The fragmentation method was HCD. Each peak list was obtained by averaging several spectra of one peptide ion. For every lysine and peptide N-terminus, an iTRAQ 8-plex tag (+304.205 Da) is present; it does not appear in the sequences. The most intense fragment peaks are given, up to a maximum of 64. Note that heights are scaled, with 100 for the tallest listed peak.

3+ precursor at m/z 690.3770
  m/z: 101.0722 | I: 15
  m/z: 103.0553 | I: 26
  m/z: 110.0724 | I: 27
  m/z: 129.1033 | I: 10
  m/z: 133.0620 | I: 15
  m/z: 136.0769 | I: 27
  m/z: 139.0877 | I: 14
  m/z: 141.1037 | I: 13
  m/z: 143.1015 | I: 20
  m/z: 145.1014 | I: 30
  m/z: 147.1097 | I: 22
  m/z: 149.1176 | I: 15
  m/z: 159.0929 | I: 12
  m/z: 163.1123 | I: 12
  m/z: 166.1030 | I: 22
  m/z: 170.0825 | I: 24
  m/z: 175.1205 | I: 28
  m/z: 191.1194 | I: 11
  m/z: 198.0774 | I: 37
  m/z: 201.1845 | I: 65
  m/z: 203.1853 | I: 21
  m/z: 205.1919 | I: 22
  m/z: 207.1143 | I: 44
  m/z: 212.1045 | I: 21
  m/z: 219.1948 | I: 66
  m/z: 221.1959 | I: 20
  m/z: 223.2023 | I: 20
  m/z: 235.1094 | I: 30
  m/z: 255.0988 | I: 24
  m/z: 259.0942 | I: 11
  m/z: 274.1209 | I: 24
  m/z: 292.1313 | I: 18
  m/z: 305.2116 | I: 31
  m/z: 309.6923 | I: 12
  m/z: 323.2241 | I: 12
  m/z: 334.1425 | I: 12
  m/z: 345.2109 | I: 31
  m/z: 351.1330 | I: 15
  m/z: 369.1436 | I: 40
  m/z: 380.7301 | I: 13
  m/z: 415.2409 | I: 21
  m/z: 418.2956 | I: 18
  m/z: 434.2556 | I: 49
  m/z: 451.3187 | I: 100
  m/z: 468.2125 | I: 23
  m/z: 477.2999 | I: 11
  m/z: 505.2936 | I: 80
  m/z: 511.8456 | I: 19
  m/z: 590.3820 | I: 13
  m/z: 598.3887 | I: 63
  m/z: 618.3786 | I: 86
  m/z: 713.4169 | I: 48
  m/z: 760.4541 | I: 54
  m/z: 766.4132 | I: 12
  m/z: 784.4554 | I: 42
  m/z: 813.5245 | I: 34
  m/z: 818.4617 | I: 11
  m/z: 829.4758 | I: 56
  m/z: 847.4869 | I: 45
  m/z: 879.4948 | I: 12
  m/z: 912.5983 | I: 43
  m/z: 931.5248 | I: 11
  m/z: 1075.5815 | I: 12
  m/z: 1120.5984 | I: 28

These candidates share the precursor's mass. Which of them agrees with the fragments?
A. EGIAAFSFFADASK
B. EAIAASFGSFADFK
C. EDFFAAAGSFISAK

Select B (EAIAASFGSFADFK). Matched b and y ions by option: 3 for A, 11 for B and 3 for C.

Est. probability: 0.99
Assigned peaks: 451.3187 (y1+), 598.3887 (y2+), 713.4169 (y3+), 784.4554 (y4+), 931.5248 (y5+), 1075.5815 (y7+), 434.2556 (b1+), 505.2936 (b2+), 618.3786 (b3+), 760.4541 (b5+), 847.4869 (b6+), 829.4758 (b6-H2O+), 1120.5984 (b9-H2O+), 477.2999 (a2+), 590.3820 (a3+), 274.1209 (internal-SFG-H2O), 292.1313 (internal-SFG), 334.1425 (internal-FAD), 305.2116 (tag ion)